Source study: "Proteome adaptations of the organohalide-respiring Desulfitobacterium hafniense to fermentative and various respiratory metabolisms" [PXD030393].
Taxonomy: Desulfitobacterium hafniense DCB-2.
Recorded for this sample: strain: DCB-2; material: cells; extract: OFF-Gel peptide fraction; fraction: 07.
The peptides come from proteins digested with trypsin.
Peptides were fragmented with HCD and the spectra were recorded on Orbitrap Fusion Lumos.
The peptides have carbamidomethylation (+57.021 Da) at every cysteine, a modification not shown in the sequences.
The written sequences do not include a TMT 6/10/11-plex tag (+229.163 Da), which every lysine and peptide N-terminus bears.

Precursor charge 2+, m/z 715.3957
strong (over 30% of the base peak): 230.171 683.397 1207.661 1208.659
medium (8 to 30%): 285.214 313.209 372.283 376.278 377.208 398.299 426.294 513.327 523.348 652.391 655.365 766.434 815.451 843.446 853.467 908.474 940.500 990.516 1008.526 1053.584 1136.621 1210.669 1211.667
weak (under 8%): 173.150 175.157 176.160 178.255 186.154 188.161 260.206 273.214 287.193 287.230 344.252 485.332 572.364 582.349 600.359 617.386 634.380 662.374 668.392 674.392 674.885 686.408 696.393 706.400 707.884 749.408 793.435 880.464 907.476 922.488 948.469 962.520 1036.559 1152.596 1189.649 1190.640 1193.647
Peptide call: M(+15.99)ISSNEFK (firm, 99%)
PTMs: oxidation on M1
Monoisotopic mass: 1428.7688 Da
Explained intensity: 51%
Backbone bonds with an ion: 7 of 7
Source protein: Elongation factor P (efp, B8FQ76)
Taxon: Desulfitobacterium hafniense
Ion assignments: whole tag (230.171); y1 (376.278); b1 (377.208); b2-CH4SO (426.294); b3-CH4SO (513.327); y2 (523.348); b4-CH4SO (600.359); y3-H2O (634.380); y3 (652.391); precursor-CH4SO++ (683.397); y4-NH3 (749.408); y4 (766.434); b6-CH4SO (843.446); y5 (853.467); y6-H2O (922.488); y6 (940.500); b7-CH4SO (990.516); y7-NH3 (1036.559); y7 (1053.584)